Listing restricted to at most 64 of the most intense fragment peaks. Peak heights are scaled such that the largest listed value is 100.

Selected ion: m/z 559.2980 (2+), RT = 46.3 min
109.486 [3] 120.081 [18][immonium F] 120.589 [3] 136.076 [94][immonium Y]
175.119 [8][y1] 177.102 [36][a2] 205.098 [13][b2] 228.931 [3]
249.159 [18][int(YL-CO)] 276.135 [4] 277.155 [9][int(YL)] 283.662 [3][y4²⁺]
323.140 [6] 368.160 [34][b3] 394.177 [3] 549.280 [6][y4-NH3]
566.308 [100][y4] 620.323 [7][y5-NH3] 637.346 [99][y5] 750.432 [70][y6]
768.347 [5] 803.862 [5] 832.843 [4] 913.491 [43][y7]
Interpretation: GFYLAPFFR, high
PTMs: none
Monoisotopic mass: 1116.5757 Da
Precursor mass error: +5.2 ppm
Share of listed intensity explained: 94%
From protein: DUF3575 domain-containing protein (Celly_0556, F0RAJ8)
Position in protein: 129-137
Protein's organism: Cellulophaga lytica
Observed mass: 1116.581 Da
Residues whose order the peaks leave open: G1-F2, P6-F8

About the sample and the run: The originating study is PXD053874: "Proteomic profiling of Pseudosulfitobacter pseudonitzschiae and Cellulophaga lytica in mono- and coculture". The study covers Cellulophaga lytica and Pseudosulfitobacter pseudonitzschiae. The proteins had been digested by trypsin. Setup: Orbitrap Exploris 480, HCD.